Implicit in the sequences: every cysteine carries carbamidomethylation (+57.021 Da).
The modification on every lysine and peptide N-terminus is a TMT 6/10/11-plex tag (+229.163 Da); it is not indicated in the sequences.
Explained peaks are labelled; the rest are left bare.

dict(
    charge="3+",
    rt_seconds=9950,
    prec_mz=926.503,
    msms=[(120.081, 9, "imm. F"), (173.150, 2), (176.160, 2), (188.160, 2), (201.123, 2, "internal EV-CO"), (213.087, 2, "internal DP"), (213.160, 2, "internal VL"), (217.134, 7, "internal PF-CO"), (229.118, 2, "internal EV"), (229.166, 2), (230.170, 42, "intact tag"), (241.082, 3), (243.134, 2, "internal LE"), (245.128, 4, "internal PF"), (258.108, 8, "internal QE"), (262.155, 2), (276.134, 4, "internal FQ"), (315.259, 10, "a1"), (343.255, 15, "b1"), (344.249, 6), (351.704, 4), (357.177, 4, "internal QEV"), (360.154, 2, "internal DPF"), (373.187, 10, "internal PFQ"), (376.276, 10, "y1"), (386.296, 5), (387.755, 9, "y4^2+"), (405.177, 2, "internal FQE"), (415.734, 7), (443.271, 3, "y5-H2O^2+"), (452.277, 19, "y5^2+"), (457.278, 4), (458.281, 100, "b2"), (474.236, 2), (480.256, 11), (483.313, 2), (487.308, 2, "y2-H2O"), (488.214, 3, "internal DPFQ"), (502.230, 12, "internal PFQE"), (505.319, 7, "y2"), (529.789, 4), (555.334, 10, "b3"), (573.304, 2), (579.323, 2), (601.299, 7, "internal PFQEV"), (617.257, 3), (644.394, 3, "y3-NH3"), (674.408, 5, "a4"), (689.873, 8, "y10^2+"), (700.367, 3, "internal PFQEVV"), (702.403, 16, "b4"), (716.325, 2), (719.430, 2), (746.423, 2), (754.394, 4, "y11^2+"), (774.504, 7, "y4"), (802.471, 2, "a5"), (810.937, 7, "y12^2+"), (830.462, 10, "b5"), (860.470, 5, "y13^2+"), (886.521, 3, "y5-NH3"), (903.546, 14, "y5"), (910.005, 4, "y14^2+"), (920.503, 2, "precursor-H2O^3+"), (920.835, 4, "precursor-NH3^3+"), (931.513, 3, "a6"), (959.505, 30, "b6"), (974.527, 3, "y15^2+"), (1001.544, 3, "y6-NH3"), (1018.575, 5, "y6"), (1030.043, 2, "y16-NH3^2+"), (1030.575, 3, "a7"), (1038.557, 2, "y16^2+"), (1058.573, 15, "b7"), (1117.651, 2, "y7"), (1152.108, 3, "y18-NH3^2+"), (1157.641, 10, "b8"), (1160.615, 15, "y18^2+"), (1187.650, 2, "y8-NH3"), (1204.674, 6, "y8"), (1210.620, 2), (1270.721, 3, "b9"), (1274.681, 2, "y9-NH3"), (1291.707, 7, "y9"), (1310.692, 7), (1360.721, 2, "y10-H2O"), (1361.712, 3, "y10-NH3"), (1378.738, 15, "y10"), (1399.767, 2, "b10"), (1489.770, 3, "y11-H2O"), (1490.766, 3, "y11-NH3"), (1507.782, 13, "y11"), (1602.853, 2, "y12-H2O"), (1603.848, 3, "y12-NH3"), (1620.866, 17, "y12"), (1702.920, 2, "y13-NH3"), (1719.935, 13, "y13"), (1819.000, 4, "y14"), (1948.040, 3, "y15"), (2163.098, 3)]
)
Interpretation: LDPFQEVVLESSSVDELREK, 99%
Calculated monoisotopic mass: 2776.4900 Da
Matched intensity: 88%
Cleavages seen: 18 of 19
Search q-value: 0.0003

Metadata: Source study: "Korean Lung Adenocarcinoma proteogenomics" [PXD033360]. This sample is of Homo sapiens origin. Sample conditions: material: lung tissue; clinical group: never-smoker lung adenocarcinoma without EGFR or ALK alteration; extract: tryptic peptides, high-pH reversed-phase fraction, global proteome; fraction: 6. enzyme=trypsin. MS instrument: Q Exactive | fragmentation: HCD.